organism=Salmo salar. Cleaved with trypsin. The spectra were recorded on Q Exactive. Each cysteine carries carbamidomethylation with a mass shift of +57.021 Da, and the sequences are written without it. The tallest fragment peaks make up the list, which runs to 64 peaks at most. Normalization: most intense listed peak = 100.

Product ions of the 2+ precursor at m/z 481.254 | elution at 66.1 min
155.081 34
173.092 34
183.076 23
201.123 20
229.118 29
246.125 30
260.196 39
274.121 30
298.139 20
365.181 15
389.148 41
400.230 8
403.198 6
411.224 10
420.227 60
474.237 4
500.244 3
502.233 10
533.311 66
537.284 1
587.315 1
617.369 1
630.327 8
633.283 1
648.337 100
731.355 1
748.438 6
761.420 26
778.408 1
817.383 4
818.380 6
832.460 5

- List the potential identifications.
  EALDLCLK, 99%

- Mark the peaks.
  - 173.092: a2
- 183.076: b2-H2O
- 201.123: internal-LD-CO
- 229.118: internal-LD
- 246.125: internal-LC-CO
- 260.196: y2
- 274.121: internal-LC
- 389.148: internal-DLC
- 403.198: y3-NH3
- 420.227: y3
- 502.233: internal-LDLC
- 533.311: y4
- 630.327: y5-H2O
- 648.337: y5
- 761.420: y6
- 832.460: y7

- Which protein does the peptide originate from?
  Inter-alpha-trypsin inhibitor heavy chain H3 isoform X1 (LOC106583443, A0A1S3P657), residues 558 to 565.

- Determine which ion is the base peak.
  Assignment for m/z 648.337: y5, i.e. the last 5 residues (DLCLK), charge 1+.

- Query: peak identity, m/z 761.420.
  The peak at m/z 761.420 is the ion y6, which here means the last 6 residues (LDLCLK), charge 1+.